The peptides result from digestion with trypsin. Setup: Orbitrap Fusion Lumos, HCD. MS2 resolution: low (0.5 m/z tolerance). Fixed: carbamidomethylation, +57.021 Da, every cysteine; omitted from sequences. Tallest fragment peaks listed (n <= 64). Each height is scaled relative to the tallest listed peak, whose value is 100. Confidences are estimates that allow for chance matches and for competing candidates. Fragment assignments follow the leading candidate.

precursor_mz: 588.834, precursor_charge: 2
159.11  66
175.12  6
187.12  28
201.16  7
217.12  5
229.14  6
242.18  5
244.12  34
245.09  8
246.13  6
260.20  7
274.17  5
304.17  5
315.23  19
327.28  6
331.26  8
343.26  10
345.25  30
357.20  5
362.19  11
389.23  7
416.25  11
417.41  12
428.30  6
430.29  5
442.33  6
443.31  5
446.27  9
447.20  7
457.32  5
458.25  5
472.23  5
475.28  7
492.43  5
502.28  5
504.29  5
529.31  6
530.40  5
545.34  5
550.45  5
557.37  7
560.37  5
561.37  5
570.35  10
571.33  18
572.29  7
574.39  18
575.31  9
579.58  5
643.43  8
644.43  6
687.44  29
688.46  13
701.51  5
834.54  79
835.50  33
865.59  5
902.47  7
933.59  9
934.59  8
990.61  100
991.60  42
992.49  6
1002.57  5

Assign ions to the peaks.
mz,ion
260.20,y2 +LK
331.26,y3 +A
446.27,y4 +D
574.39,y5 +Q
687.44,y6 +L
834.54,y7 +F
933.59,y8 +V
990.61,y9 +G
545.34,y10++ +V
187.12,b2 +SV
244.12,b3 +G
343.26,b4 +V
242.18,y2-H2O
428.30,y4-H2O
557.37,y5-NH3
472.23,b5-H2O
159.11,a2
315.23,a4
1002.57,a10
575.31,y5 isotope
688.46,y6 isotope
835.50,y7 isotope
991.60,y9 isotope

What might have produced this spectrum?
1. SVGVFLQDALK [0.99]

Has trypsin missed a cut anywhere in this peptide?
There are none.

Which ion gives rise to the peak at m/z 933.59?
m/z 933.59 is labelled y8, which refers to the last 8 residues (VFLQDALK), charge 1+.

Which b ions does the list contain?
b2, b3 and b4.